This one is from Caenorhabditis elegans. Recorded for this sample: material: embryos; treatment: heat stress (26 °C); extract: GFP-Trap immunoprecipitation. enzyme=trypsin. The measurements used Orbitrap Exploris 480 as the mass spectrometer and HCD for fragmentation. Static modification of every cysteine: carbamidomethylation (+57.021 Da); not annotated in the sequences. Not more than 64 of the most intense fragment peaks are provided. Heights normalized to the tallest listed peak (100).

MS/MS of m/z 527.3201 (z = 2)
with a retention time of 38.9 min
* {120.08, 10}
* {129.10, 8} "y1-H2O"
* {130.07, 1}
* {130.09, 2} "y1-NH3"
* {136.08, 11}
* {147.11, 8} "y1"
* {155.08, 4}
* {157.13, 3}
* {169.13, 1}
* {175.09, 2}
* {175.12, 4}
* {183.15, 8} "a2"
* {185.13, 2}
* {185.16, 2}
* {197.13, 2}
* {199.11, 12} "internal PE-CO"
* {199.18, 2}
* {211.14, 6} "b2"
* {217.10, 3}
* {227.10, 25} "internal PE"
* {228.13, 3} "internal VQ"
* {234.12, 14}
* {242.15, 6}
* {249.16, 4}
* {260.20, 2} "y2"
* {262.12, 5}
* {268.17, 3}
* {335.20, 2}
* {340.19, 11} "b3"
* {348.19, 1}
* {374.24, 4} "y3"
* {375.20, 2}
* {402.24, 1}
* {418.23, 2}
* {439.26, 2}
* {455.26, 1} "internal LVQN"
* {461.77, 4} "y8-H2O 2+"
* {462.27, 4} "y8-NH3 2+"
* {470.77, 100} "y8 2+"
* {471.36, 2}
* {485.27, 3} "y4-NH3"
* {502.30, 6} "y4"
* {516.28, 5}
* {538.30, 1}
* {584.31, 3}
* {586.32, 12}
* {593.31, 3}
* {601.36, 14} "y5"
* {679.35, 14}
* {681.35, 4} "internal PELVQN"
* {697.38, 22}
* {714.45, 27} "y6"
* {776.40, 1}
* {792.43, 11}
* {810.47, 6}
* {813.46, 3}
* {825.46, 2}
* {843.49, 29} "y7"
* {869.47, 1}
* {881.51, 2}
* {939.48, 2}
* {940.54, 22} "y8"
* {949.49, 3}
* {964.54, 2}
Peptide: IPELVQNLK, very strong, 99%
PTMs: none
Mass error: +2.5 ppm
Bond coverage: 8 of 8
Species: Caenorhabditis elegans
Neutral mass: 1052.626 Da
Stretches of unproven order: none